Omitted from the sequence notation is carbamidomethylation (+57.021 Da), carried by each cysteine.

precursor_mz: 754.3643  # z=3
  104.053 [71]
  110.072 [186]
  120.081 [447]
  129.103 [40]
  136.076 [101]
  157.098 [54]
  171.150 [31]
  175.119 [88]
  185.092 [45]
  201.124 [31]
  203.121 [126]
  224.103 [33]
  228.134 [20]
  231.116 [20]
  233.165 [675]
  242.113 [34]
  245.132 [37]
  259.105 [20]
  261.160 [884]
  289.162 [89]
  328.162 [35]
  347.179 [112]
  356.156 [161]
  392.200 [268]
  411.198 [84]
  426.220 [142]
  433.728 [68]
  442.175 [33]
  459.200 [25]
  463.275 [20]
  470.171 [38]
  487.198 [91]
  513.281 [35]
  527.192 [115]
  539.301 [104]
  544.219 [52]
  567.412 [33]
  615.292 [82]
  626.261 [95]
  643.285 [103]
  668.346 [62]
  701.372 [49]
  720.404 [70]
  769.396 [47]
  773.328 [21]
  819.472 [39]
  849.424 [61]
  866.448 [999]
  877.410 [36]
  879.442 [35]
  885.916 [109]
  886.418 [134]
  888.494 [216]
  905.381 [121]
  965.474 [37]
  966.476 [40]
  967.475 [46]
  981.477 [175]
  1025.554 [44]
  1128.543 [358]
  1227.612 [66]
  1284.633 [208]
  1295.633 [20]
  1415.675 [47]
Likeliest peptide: FIMVPSGNMGVFDPTEIHNR [99%]
Elemental formula: C100H153N27O29S2
Bonds covered: 15 of 19
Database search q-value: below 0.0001
Protein: Protein cornichon homolog 4 (Cnih4, Q9CX13)
Species: Mus musculus
Neutral mass: 2260.071 Da
Order not shown by the fragments: F1-I2, P5-N8
Assigned peaks: M immonium 104.05, H immonium 110.07, F immonium 120.08, internal GV-CO 129.10, internal GV 157.10, y1 175.12, internal PS 185.09, internal MV-CO 203.12, internal PSG-H2O 224.10, internal MV 231.12, a2 233.17, internal PSG 242.11, internal IM 245.13, internal SGN 259.11, b2 261.16, y2 289.16, internal PSGN 356.16, b3 392.20, y3 426.22, y7^2 433.73, internal PSGNM 487.20, y4 539.30, internal PSGNMG 544.22, y5 668.35, y6 769.40, y7-NH3 849.42, y7 866.45, y16-NH3^2 877.41, y16^2 885.92, y16^2 iso1 886.42, y8 981.48, y9 1128.54, y10 1227.61, y11 1284.63, y12 1415.68

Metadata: This sample is of Mus musculus origin. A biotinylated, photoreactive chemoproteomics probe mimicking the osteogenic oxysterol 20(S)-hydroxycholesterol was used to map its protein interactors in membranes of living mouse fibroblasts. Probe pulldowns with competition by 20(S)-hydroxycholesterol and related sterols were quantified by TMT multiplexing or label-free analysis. Sample details: strain: NIH3T3; material: cell lysate; extract: biotinylated 20(S)-hydroxycholesterol probe pulldown. The sample was digested using trypsin. Which fragmentation method? HCD.